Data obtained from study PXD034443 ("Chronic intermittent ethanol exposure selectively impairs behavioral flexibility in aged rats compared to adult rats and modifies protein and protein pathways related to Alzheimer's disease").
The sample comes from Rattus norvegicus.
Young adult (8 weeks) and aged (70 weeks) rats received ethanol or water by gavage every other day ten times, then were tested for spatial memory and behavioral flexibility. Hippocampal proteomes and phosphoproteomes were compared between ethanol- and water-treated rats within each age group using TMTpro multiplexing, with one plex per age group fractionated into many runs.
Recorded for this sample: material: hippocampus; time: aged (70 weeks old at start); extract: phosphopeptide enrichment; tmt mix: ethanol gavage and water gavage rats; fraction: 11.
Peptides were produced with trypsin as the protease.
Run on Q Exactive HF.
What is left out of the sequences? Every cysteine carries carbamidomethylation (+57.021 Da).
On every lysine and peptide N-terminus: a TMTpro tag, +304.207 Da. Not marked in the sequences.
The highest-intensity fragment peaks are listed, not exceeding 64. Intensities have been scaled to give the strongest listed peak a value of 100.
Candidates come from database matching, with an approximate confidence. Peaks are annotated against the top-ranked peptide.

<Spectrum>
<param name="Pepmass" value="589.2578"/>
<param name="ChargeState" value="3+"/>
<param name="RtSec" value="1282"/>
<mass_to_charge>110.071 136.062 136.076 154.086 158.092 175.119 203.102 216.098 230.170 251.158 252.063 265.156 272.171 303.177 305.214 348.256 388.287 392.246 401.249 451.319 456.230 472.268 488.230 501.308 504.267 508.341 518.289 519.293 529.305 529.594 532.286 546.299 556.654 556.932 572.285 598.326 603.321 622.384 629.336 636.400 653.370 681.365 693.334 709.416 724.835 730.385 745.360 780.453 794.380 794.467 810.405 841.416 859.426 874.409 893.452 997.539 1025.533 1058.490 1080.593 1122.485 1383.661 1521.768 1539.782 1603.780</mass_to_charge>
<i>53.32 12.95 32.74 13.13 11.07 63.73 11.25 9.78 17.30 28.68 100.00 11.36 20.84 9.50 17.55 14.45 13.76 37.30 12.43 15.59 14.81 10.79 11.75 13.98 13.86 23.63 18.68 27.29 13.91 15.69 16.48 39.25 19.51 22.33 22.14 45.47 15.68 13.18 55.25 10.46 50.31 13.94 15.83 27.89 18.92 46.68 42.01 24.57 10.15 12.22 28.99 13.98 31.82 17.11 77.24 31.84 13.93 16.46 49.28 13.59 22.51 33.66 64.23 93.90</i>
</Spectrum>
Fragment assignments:
| m/z | ion |
|---|---|
| 175.119 | y1 |
| 303.177 | y2 |
| 546.299 | y5 |
| 693.334 | y6 |
| 794.380 | y7 |
| 392.246 | b1 |
| 529.305 | b2 |
| 265.156 | b2(2+) |
| 158.092 | y1-NH3 |
| 629.336 | y6-CH4SO |
| 730.385 | y7-CH4SO |
| 859.426 | y8-CH4SO |
| 598.326 | b3-H3PO4 |
| 745.360 | b4-H3PO4 |
| 874.409 | b5-H3PO4 |
| 488.230 | b6-H3PO4(2+) |
| 1122.485 | b7-H3PO4 |
| 501.308 | a2 |
| 110.071 | immonium H |
| 305.214 | whole tag |
ID: SHS[Phospho]M[Oxidation]ETM[Oxidation]VGSQR
Conf.: confident, 98%
Mods: phosphorylation on S3, oxidation on M4 and oxidation on M7 | Precursor mass error: +1.1 ppm | Bond coverage: 7 of 11 | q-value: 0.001 | Observed mass: 1764.752 Da